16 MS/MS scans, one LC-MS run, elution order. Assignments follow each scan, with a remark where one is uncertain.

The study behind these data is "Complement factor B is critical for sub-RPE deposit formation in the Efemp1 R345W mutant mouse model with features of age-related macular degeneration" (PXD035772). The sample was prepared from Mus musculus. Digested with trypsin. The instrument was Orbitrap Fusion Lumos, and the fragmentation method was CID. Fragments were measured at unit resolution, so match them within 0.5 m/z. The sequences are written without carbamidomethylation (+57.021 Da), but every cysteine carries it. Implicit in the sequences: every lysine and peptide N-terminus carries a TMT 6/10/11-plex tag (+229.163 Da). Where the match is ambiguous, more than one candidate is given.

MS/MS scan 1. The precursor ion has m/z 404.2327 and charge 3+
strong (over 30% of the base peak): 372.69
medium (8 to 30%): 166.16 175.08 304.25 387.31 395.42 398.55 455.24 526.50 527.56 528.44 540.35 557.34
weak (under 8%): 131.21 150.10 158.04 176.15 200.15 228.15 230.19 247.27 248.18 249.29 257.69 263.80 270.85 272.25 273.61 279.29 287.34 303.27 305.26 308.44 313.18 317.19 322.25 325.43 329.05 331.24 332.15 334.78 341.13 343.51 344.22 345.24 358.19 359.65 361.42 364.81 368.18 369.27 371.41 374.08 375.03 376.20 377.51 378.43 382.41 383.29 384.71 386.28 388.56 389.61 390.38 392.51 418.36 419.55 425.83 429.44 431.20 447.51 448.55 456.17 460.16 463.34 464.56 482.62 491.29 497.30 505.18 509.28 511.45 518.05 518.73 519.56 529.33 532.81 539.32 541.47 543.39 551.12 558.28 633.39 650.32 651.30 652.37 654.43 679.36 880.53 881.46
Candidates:
- PQAQPERR (0.99)
Chemical formula: C48[13C]4H88N17[15N]O15; Mass error: -1.5 ppm; Explained intensity: 24%; Precursor neutral mass: 1209.676 Da; Order not fixed by the main ion series: P1-Q2
Annotation: y2^2+ = 166.16 | y1 = 175.08 | y4^2+ = 279.29 | y2 = 331.24 | p-H2O^3+ = 398.55 | b2 = 455.24 | b2 isotope = 456.17 | y3 = 460.16 | b3 = 526.50 | y4-NH3 = 540.35 | y4-NH3 isotope = 541.47 | y4 = 557.34 | y4 isotope = 558.28 | b4 = 654.43 | b6 = 880.53 | b6 isotope = 881.46

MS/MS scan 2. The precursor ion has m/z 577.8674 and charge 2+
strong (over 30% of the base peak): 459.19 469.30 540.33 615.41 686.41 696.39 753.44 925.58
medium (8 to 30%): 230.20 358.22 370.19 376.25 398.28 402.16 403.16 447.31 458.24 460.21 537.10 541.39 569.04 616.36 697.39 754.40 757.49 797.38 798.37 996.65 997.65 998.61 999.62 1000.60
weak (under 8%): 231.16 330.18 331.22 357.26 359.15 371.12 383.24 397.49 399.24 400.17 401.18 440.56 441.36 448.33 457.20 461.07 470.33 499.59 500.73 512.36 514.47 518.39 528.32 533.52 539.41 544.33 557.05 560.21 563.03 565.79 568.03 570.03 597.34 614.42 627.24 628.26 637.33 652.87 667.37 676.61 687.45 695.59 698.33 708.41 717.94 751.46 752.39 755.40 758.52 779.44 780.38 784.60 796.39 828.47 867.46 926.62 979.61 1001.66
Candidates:
- PAAAPAAK (0.99)
Chemical formula: C47[13C]8H93N11[15N]2O13; Mass error: -1.9 ppm; Explained intensity: 47%; Precursor neutral mass: 1153.720 Da; Order not fixed by the main ion series: none
Annotation: y1-H2O = 358.22 | y1-H2O isotope = 359.15 | a2 = 370.19 | y1 = 376.25 | b2 = 398.28 | b2 isotope = 399.24 | a3 = 441.36 | y2 = 447.31 | y2 isotope = 448.33 | b3 = 469.30 | b3 isotope = 470.33 | a4 = 512.36 | y3 = 518.39 | b4 = 540.33 | b4 isotope = 541.39 | p-H2O^2+ = 569.04 | y4 = 615.41 | y4 isotope = 616.36 | y5 = 686.41 | y5 isotope = 687.45 | b6 = 708.41 | y6 = 757.49 | y6 isotope = 758.52 | b7 = 779.44 | b7 isotope = 780.38 | y7 = 828.47

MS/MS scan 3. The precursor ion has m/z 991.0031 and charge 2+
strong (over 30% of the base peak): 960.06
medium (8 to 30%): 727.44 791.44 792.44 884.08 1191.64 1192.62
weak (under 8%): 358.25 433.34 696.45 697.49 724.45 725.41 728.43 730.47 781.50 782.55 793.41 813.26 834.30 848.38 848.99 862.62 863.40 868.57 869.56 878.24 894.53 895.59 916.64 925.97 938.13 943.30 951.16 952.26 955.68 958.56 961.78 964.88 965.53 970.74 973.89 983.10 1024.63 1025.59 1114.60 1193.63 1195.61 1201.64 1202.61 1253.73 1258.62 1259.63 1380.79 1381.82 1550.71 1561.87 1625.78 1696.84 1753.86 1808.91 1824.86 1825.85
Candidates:
- GPP(+15.99)GAVGSP(+15.99)GVNGAP(+15.99)GEAGR (0.30)
- GP(+15.99)PGAVGSP(+15.99)GVNGAP(+15.99)GEAGR (0.10)
- something unlisted (0.60)
Precursor neutral mass: 1979.992 Da
Annotation (best match): b6 = 724.45 | b7 = 781.50

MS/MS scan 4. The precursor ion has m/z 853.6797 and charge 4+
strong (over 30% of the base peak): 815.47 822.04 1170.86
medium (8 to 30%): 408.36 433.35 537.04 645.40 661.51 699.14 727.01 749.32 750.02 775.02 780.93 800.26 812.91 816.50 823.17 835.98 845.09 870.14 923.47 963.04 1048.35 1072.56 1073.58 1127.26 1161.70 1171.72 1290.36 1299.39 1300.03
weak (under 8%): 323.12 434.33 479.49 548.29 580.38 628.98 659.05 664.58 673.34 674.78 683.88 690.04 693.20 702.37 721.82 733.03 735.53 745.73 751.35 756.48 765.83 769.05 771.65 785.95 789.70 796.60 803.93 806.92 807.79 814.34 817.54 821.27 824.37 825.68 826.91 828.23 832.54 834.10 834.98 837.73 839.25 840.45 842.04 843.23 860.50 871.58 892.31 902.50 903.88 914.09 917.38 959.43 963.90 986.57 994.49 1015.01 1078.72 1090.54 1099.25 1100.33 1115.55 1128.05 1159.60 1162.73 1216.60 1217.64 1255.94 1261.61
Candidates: unassigned
Precursor neutral mass: 3410.690 Da

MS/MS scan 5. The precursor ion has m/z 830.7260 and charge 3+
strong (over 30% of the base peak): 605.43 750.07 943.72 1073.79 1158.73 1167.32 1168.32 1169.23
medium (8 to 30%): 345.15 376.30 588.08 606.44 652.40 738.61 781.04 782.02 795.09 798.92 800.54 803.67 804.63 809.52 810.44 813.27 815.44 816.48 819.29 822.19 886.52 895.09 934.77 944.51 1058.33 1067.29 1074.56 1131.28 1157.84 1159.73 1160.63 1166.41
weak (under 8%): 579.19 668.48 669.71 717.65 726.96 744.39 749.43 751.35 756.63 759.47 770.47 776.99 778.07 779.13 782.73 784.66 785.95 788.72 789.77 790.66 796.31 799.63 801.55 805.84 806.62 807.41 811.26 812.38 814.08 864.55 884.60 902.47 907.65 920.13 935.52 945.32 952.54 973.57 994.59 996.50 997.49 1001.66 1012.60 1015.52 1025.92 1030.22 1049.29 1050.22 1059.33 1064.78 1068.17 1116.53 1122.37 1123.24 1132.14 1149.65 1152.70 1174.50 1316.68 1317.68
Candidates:
- DSGYYSLTAENSSGSDTQK + a sodium ion in place of a proton (+21.982 Da) (site open) (0.90)
Precursor neutral mass: 2489.156 Da
Annotation: b1 = 345.15 | y1 = 376.30 | y9^2+ = 588.08 | y3 = 605.43 | y3 isotope = 606.44 | b4 or y10^2+ = 652.40 | y12^2+ = 738.61 | y13^2+ = 795.09 | b5 = 815.44 | y6 = 886.52 | b6 = 902.47 | y15^2+ = 920.13 | b16^2+ = 943.72 | y7 = 973.57 | y16^2+ = 1001.66 | b7 = 1015.52 | y17^2+ = 1030.22 | b18^2+ = 1058.33 | y18^2+ = 1073.79 | b8 = 1116.53 | y9 = 1174.50 | b10 = 1316.68 | b10 isotope = 1317.68

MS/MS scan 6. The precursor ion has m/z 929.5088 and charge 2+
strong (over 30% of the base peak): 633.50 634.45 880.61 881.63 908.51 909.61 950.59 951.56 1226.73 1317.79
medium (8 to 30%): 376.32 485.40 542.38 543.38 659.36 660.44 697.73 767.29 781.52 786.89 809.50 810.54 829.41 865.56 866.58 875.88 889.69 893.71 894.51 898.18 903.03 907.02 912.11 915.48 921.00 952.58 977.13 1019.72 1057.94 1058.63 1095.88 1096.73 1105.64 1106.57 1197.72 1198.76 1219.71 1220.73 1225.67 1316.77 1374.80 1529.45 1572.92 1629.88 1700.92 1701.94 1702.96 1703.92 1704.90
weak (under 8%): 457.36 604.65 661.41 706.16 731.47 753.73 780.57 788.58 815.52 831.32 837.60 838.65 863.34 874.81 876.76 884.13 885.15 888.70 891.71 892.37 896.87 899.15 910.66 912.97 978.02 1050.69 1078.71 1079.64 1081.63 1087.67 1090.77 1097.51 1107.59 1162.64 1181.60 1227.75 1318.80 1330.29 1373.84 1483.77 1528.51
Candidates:
- GPTGPP(+15.99)GVP(+15.99)GFP(+15.99)GSK (0.75)
- something unlisted (0.25)
Precursor neutral mass: 1857.003 Da
Annotation: y1 = 376.32 | a3 = 457.36 | b3 = 485.40 | b4 = 542.38 | b4 isotope = 543.38 | y4 = 633.50 | y4 isotope = 634.45 | y5 = 780.57 | a7 = 781.52 | b7 = 809.50 | y6 = 837.60 | a8 = 880.61 | b8 = 908.51 | y7 = 950.59 | a10 = 1050.69 | b10 = 1078.71 | a11 = 1197.72 | y10 = 1219.71 | b11 = 1225.67 | y11 = 1316.77 | y12 = 1373.84

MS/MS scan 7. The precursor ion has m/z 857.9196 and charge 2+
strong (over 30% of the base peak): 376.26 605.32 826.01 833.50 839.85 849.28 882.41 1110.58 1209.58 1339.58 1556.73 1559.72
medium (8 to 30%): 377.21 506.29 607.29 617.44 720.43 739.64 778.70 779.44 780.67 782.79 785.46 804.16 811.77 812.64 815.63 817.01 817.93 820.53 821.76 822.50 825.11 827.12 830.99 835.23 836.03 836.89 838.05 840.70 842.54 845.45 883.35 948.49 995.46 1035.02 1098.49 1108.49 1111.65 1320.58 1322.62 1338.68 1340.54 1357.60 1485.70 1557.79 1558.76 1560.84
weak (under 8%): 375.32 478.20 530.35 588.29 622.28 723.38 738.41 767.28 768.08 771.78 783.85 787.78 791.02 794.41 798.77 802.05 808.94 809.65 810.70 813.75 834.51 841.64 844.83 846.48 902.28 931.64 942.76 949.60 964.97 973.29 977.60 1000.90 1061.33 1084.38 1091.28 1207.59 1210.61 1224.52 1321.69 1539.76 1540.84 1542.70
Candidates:
- FETCDLDNDK (0.99)
Chemical formula: C67[13C]8H117N15[15N]2O26S; Mass error: -2.3 ppm; Explained intensity: 50%; Precursor neutral mass: 1713.825 Da; Order not fixed by the main ion series: none
Annotation: y1 = 376.26 | b1 = 377.21 | a2 = 478.20 | b2 = 506.29 | y3-NH3 = 588.29 | y3 = 605.32 | b3 = 607.29 | y4 = 720.43 | b4 = 767.28 | y5 = 833.50 | y5 isotope = 834.51 | p-H2O^2+ = 849.28 | b5 = 882.41 | b5 isotope = 883.35 | y6 = 948.49 | y6 isotope = 949.60 | b6-H2O = 977.60 | b6 = 995.46 | y7 = 1108.49 | b7 = 1110.58 | b7 isotope = 1111.65 | b8-NH3 = 1207.59 | y8 = 1209.58 | y8 isotope = 1210.61 | b8 = 1224.52 | y9-H2O = 1320.58 | b9-NH3 = 1322.62 | y9 = 1338.68 | b9 = 1339.58 | b9 isotope = 1340.54

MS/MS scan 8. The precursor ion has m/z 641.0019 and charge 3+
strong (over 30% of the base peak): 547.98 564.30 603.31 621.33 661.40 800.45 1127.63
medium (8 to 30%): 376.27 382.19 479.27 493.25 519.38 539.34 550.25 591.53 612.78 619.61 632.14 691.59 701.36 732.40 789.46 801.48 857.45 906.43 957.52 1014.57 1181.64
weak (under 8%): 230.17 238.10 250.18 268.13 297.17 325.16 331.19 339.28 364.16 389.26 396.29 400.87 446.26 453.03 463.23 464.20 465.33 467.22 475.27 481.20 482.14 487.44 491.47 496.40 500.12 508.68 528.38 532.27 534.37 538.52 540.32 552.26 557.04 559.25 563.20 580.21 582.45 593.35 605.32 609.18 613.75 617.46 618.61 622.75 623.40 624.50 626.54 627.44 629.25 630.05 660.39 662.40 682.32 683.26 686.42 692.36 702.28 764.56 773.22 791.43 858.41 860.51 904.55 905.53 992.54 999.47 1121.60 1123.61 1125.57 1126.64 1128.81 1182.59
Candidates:
- VNAYNISENM(+15.99)YK as its M+1 isotope (0.75)
- something unlisted (0.25)
Precursor neutral mass: 1919.984 Da (M+1 peak)
Annotation: y1 = 376.27 | y2 = 539.34 | y2 isotope = 540.32 | b4-NH3 = 660.39 | b10^2+ = 691.59 | b5 = 791.43 | y4 = 800.45 | y4 isotope = 801.48 | b6 = 904.55

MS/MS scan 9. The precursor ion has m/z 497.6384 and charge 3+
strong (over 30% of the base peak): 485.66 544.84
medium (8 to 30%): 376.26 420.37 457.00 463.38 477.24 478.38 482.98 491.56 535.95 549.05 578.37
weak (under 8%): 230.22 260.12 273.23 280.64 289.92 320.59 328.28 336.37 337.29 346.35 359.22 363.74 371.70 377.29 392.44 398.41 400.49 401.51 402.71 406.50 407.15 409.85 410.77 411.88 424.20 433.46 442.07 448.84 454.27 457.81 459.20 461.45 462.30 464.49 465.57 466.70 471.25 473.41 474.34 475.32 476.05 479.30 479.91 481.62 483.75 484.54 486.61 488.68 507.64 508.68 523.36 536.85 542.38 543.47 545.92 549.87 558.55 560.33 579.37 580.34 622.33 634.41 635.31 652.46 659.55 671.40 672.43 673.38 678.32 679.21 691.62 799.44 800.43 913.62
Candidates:
- AQLEQLTTK as its M+1 isotope (0.99)
Chemical formula: C60[13C]8H118N14[15N]2O20; Explained intensity: 26%; Precursor neutral mass: 1489.893 Da (M+1 peak); Order not fixed by the main ion series: A1-E4
Annotation: y1 = 376.26 | y1 isotope = 377.29 | b6^2+ = 457.00 | y2 = 477.24 | y2 isotope = 478.38 | p-H2O^3+ = 491.56 | b8-H2O^2+ = 549.05 | y3 = 578.37 | y3 isotope = 579.37 | b4 = 671.40 | b5 = 799.44

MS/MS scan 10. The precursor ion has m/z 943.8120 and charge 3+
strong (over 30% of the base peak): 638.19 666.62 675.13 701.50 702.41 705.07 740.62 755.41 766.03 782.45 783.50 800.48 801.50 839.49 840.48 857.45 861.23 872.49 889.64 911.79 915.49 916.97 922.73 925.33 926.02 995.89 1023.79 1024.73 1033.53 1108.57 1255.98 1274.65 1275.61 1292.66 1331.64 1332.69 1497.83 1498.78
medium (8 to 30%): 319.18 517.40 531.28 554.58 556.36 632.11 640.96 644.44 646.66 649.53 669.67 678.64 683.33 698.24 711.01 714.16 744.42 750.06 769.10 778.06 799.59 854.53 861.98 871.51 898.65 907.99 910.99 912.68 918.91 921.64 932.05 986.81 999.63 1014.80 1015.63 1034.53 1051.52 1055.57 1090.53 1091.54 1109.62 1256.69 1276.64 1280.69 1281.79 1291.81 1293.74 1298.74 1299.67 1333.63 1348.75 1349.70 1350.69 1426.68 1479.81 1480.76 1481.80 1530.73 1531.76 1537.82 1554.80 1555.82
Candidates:
- GEN(+0.98)GIVGPTGSVGAAGPSGPNGPPGPVGSR (0.85)
- something unlisted (0.15)
Chemical formula: C117[13C]4H194N35[15N]O42; Mass error: -4.0 ppm; Explained intensity: 33%; Precursor neutral mass: 2828.414 Da; Order not fixed by the main ion series: G1-N3, G4-I5, P8-T9, G10-V12, G13-A14, P17-S18, P20-V27, G28-R30
Annotation: y3 = 319.18 | b3 = 531.28 | b5 = 701.50 | b15-H2O^2+ = 740.62 | b16-H2O^2+ = 769.10 | b16^2+ = 778.06 | b6-H2O = 782.45 | b6-H2O isotope = 783.50 | b6 = 800.48 | b6 isotope = 801.50 | b7-H2O = 839.49 | b7 = 857.45 | b19-H2O^2+ = 889.64 | b19^2+ = 898.65 | y24^2+ = 1015.63 | y11 = 1034.53 | b9 = 1055.57 | y12 = 1091.54 | b27^2+ = 1255.98 | y14 = 1275.61 | y14 isotope = 1276.64 | b12-H2O = 1280.69 | b12-H2O isotope = 1281.79 | b12 = 1298.74 | b12 isotope = 1299.67 | b14 = 1426.68 | b15-H2O = 1479.81 | b15 = 1497.83 | b15 isotope = 1498.78 | y18 = 1531.76 | b16 = 1554.80 | b16 isotope = 1555.82

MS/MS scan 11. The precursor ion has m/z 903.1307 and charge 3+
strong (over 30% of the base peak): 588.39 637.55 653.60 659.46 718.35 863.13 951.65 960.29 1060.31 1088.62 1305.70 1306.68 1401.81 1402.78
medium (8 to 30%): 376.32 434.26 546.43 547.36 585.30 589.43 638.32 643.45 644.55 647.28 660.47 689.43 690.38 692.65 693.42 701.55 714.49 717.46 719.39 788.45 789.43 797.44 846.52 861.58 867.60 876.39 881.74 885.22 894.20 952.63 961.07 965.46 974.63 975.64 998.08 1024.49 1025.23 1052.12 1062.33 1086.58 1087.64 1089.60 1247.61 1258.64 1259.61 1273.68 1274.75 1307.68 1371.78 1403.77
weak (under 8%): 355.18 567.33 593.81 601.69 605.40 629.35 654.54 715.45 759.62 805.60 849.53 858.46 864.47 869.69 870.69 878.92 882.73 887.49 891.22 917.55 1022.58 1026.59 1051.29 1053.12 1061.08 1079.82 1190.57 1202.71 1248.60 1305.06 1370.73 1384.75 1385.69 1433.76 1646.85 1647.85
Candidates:
- TLAQAM(+15.99)LNNAQPEQYEAPDK as its M+1 isotope (0.95)
Chemical formula: C111[13C]8H190N28[15N]2O39S; Explained intensity: 60%; Precursor neutral mass: 2706.370 Da (M+1 peak); Order not fixed by the main ion series: T1-Q4, P12-Q14, P18-D19
Annotation: y1 = 376.32 | y3 = 588.39 | y3 isotope = 589.43 | b10^2+ = 637.55 | b4 = 643.45 | y9^2+ = 653.60 | y4 = 659.46 | y4 isotope = 660.47 | b11-H2O^2+ = 692.65 | b11^2+ = 701.55 | b5 = 714.49 | b5 isotope = 715.45 | y10^2+ = 717.46 | y5 = 788.45 | y5 isotope = 789.43 | b13-H2O^2+ = 805.60 | b6 = 861.58 | y6 = 951.65 | y6 isotope = 952.63 | b15^2+ = 960.29 | b7 = 974.63 | b7 isotope = 975.64 | b16^2+ = 1024.49 | b17^2+ = 1060.31 | y17-H2O^2+ = 1087.64 | b8 = 1088.62 | b8 isotope = 1089.60 | y8-H2O = 1190.57 | b9 = 1202.71 | b10 = 1273.68 | b10 isotope = 1274.75 | y9 = 1305.70 | y9 isotope = 1306.68 | b11-NH3 = 1384.75 | b11 = 1401.81 | b11 isotope = 1402.78 | y10 = 1433.76

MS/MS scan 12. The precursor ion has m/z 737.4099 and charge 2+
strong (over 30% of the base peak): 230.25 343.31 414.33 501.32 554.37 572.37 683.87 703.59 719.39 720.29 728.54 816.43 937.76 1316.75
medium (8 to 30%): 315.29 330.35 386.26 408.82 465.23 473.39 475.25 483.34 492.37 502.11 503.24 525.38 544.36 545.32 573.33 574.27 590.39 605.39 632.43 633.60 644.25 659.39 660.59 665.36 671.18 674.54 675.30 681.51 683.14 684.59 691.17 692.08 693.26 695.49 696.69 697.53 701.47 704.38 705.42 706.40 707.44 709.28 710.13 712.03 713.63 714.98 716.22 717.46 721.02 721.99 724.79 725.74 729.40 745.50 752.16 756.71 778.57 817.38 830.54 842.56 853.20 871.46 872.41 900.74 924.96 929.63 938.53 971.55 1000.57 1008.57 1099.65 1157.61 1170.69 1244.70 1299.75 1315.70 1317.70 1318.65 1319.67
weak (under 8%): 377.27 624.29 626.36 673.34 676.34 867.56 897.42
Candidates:
- SGEELALAVAER (0.90)
Chemical formula: C60[13C]4H109N16[15N]O22; Mass error: +1.0 ppm; Explained intensity: 16%; Precursor neutral mass: 1472.805 Da; Order not fixed by the main ion series: G2-E3
Annotation: a3 = 475.25 | b3 = 503.24 | b4 = 632.43 | b4 isotope = 633.60 | p-H2O^2+ = 728.54 | b5 = 745.50 | b6 = 816.43 | b6 isotope = 817.38 | y8 = 842.56 | b7 = 929.63 | y9 = 971.55 | b8 = 1000.57 | b9 = 1099.65 | y11 = 1157.61 | b10 = 1170.69 | b11 = 1299.75

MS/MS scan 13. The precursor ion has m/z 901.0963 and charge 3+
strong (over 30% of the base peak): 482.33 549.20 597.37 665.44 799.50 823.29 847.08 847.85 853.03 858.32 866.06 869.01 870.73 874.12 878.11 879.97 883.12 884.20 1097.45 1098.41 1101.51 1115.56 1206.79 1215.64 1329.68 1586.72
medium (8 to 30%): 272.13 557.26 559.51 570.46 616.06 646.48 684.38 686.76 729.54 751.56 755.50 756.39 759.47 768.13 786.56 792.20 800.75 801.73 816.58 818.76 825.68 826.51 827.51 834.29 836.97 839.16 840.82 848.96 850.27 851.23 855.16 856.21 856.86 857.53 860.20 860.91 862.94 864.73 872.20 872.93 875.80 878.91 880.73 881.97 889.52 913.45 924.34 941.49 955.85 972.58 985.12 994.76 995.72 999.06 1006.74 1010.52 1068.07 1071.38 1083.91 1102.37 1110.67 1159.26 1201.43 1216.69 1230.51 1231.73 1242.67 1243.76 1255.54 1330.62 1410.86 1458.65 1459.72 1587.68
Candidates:
- AALAQAADCEVEQW(+15.99)NSDDPIPR (0.90)
Chemical formula: C111[13C]4H178N31[15N]O41S; Mass error: +0.7 ppm; Explained intensity: 29%; Precursor neutral mass: 2700.267 Da; Order not fixed by the main ion series: A1-Q5, C9-V11, P21-R22
Annotation: y2 = 272.13 | y4 = 482.33 | y5 = 597.37 | b11^2+ = 665.44 | b5 = 684.38 | y11^2+ = 686.76 | b6 = 755.50 | y7 = 799.50 | b7 = 826.51 | b7 isotope = 827.51 | y8 = 913.45 | b8 = 941.49 | b16^2+ = 995.72 | b9 or b18-H2O^2+ = 1101.51 | b18^2+ = 1110.67 | y9 = 1115.56 | b19^2+ = 1159.26 | b20-H2O^2+ = 1206.79 | b20^2+ = 1215.64 | b11 = 1329.68 | b11 isotope = 1330.62 | b12 = 1458.65 | b12 isotope = 1459.72 | b13 = 1586.72 | b13 isotope = 1587.68

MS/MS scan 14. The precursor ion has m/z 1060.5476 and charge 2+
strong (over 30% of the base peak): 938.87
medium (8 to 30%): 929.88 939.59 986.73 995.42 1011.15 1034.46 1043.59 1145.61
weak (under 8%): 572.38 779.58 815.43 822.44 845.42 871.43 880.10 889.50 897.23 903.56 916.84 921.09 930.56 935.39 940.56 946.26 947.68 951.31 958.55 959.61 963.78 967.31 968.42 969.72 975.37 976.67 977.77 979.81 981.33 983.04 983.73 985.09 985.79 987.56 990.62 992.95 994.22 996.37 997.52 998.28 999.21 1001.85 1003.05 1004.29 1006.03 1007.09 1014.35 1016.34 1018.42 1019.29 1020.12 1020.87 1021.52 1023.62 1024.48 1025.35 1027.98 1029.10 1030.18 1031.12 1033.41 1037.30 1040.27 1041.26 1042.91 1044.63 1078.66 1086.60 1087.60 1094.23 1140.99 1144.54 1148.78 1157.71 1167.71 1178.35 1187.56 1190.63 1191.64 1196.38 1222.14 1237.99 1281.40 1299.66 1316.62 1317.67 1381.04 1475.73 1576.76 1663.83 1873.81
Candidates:
- VATAQDDITGDGTTSNVLI (0.75)
- something unlisted (0.25)
Precursor neutral mass: 2119.081 Da
Annotation: b6 = 815.43 | b7 = 930.56 | y10-H2O = 958.55 | b8 = 1043.59 | b8 isotope = 1044.63 | b9 = 1144.54 | b11-NH3 = 1299.66 | b11 = 1316.62

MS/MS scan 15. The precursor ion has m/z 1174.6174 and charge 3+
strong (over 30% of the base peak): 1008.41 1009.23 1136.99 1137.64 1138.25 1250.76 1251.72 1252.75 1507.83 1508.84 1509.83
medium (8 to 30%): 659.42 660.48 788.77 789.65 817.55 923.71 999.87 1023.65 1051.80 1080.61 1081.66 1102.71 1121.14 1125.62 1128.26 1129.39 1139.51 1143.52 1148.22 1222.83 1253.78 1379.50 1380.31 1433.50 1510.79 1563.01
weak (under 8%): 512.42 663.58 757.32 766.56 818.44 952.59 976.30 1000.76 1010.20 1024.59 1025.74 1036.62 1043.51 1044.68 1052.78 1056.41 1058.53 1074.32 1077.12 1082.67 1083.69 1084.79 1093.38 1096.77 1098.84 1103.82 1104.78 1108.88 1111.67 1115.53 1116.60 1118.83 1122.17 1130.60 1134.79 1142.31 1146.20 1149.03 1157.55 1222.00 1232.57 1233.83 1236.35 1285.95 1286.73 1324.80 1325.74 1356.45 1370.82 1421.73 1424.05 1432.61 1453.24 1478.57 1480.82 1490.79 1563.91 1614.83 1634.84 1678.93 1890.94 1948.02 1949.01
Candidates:
- GIP(+15.99)GPVGEQGLP(+15.99)GSP(+15.99)GPDGPPGPM(+15.99)GPPGLP(+15.99)GLK (0.10)
- GIP(+15.99)GPVGEQGLP(+15.99)GSP(+15.99)GPDGPPGPMGPP(+15.99)GLP(+15.99)GLK (0.10)
- GIP(+15.99)GPVGEQGLP(+15.99)GSP(+15.99)GPDGPP(+15.99)GPMGPPGLP(+15.99)GLK (0.05)
- something unlisted (0.75)
Precursor neutral mass: 3520.830 Da
Annotation (best match): y8^2+ = 512.42 | y4 = 659.42 | y4 isotope = 660.48 | b6 = 766.56 | y14^2+ = 788.77 | b8 = 952.59 | y19^2+ = 1008.41 | y8 = 1023.65 | y20^2+ = 1051.80 | b9 or y9 = 1080.61 | y22^2+ = 1136.99 | b10 = 1137.64 | b23^2+ = 1148.22 | b11 = 1250.76 | y11 = 1324.80 | y11 isotope = 1325.74 | b14-NH3 = 1490.79 | b14 = 1507.83

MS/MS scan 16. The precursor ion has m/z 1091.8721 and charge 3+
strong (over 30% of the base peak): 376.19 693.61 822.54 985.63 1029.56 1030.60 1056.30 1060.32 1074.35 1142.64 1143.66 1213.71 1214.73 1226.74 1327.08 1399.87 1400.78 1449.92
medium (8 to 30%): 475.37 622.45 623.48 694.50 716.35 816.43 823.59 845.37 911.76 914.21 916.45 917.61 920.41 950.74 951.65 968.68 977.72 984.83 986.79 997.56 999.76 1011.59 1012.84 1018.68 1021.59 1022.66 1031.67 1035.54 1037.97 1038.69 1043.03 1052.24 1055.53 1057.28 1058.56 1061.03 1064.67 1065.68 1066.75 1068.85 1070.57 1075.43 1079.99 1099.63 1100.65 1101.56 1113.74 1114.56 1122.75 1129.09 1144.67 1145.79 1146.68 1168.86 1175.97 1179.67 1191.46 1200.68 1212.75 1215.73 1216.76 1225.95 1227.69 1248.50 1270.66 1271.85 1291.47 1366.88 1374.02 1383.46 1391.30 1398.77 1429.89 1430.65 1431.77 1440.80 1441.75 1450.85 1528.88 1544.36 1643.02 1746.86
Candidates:
- EEEVEALLAGQEDSN(+0.98)GCINYEAFVK (0.85)
- EEEVEALLAGQEDSNGCINYEAFVK as its M+1 isotope (0.10)
Chemical formula: C136[13C]8H223N31[15N]2O51S; Mass error: +4.4 ppm; Explained intensity: 40%; Precursor neutral mass: 3272.594 Da; Order not fixed by the main ion series: E1-V4, G10-Q11, S14-N15
Annotation (best match): y1 = 376.19 | y2 = 475.37 | y3 = 622.45 | y3 isotope = 623.48 | y4 = 693.61 | y4 isotope = 694.50 | b4 = 716.35 | y12^2+ = 816.43 | y5 = 822.54 | y5 isotope = 823.59 | b5 = 845.37 | b6 = 916.45 | b16^2+ = 951.65 | y6 = 985.63 | y6 isotope = 986.79 | b7-H2O = 1011.59 | b7 = 1029.56 | y17^2+ = 1066.75 | y7 = 1099.63 | b8 = 1142.64 | y19^2+ = 1179.67 | y8 = 1212.75 | b9 = 1213.71 | b20^2+ = 1226.74 | b10 or y21-H2O^2+ = 1270.66 | b22^2+ = 1327.08 | b23-H2O^2+ = 1391.30 | b11 = 1398.77 | y10 = 1429.89 | b24-H2O^2+ = 1440.80 | b24^2+ = 1449.92 | y13 = 1746.86